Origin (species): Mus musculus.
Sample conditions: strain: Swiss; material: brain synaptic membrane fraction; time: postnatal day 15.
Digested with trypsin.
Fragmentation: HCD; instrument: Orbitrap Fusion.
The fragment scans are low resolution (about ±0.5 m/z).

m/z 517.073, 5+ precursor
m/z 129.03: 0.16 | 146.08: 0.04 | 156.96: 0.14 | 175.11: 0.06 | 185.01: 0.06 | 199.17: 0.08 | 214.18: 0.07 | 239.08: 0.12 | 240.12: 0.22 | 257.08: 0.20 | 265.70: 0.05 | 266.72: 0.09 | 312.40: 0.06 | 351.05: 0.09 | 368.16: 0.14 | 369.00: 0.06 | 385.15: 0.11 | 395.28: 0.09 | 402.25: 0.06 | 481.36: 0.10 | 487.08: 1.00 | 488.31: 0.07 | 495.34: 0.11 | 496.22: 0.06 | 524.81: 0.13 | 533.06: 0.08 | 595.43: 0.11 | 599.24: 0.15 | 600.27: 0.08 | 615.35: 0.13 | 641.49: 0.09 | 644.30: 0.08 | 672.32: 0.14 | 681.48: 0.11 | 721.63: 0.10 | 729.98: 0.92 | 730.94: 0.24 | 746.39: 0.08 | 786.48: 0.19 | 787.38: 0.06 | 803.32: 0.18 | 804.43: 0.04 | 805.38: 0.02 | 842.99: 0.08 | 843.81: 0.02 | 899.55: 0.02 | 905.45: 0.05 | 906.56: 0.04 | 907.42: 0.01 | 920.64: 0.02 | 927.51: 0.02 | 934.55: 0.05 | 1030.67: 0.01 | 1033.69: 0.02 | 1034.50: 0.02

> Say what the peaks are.
175.11 -> y1; 214.18 -> y2-H2O; 239.08 -> b2-H2O; 240.12 -> b2-NH3; 257.08 -> b2; 266.72 -> y4(2+); 368.16 -> b3-NH3; 385.15 -> b3; 395.28 -> y3; 487.08 -> y12(3+); 495.34 -> b4-H2O; 524.81 -> y13(3+); 595.43 -> y9(2+); 641.49 -> b5; 681.48 -> y11(2+); 729.98 -> y12(2+) or b18(3+); 786.48 -> y13(2+); 803.32 -> b20(3+); 842.99 -> y14(2+); 905.45 -> y7; 1033.69 -> y8; 1034.50 -> y8+i

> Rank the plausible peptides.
{"QQQQQQQILPGDRKPLYHYGR": 0.99}

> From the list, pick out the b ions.
b2, b3, b5 and b20.

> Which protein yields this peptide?
Misshapen-like kinase 1 (Mink1, Q9JM52), residues 491 to 511.

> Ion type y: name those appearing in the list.
y1, y3, y4, y7, y8, y9, y11, y12, y13 and y14.